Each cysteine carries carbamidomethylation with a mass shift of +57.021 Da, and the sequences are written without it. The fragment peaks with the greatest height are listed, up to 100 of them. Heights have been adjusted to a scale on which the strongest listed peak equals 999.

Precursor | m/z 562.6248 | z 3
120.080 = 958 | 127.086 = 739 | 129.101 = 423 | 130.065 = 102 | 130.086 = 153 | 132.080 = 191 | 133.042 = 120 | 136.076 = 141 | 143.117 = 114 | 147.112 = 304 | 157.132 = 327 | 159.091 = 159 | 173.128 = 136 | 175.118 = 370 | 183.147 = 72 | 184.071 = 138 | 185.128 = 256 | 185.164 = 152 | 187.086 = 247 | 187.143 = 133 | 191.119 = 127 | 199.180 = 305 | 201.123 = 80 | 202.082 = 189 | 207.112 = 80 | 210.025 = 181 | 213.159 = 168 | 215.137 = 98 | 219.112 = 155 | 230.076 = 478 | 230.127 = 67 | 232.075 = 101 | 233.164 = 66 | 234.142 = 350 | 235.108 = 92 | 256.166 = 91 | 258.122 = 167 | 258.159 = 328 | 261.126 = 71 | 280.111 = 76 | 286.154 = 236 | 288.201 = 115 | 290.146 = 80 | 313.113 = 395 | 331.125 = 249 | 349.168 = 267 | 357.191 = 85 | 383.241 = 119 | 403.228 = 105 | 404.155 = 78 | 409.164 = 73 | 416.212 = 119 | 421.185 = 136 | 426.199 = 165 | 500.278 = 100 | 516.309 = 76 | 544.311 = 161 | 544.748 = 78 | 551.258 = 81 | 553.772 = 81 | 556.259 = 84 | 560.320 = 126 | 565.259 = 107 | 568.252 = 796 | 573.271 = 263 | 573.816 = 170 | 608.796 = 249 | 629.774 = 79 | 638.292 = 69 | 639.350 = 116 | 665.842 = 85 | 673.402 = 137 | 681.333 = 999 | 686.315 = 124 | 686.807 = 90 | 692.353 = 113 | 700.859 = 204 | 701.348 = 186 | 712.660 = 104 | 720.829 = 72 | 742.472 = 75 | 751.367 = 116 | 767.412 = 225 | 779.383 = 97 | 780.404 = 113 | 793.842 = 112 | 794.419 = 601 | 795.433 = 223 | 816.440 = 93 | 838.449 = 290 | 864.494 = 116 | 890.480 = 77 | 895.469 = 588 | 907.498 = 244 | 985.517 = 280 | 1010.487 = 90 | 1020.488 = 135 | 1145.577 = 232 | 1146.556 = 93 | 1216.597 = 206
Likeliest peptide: VWAIACFAQQQHVK (almost certain, 99%)
Modified residues: only the fixed ones
Calculated mass: 1684.8508 Da
Precursor error: +1.1 ppm
Intensity explained: 22%
Bonds covered: 9 of 13
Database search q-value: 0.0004
Measured neutral mass: 1684.853 Da
Residues whose order the peaks leave open: V1-W2, A5-C6, H12-V13
Fragment matches: 120.080 -> F immonium; 129.101 -> y1-H2O; 130.086 -> y1-NH3; 133.042 -> C(cam) immonium; 147.112 -> y1; 159.091 -> W immonium; 256.166 -> internal-AIA; 258.159 -> a2; 286.154 -> b2; 357.191 -> b3; 383.241 -> y3; 608.796 -> y10^2+; 639.350 -> y5; 700.859 -> y12^2+; 767.412 -> y6; 838.449 -> y7; 985.517 -> y8

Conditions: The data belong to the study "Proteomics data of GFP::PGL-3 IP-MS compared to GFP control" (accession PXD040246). Material from Caenorhabditis elegans was analysed. The sample: material: embryos; treatment: heat stress (26 °C); extract: GFP-Trap immunoprecipitation. The protease used was trypsin. Fragmentation: HCD; instrument: Orbitrap Exploris 480.